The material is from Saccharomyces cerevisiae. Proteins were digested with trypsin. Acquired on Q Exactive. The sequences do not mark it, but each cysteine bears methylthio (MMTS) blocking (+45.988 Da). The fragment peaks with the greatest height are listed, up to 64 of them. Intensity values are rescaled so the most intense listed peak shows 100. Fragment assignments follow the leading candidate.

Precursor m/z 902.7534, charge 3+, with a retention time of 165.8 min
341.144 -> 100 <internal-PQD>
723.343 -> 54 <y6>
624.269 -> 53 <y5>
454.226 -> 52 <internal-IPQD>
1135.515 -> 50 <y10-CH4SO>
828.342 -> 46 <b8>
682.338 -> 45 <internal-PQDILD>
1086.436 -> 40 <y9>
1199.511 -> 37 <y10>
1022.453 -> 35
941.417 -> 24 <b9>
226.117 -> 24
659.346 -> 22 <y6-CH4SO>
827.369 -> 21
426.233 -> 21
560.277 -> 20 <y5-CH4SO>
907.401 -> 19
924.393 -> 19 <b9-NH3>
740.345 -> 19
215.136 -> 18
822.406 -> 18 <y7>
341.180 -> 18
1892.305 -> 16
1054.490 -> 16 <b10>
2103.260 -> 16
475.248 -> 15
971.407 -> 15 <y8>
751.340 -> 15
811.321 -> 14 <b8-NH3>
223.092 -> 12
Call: NSPAEDDVIIPQDILDCVVTNSM(+15.99)R (highly likely)
PTMs: oxidation on M23 | Chemical formula: C111H184N30O42S3 | Calculated mass: 2705.2347 Da | Precursor mass error: +1.4 ppm | Intensity explained: 72% | Cleavages seen: 9 of 23 | Protein: Nucleoporin NUP85 (NUP85, P46673) | Observed mass: 2705.238 Da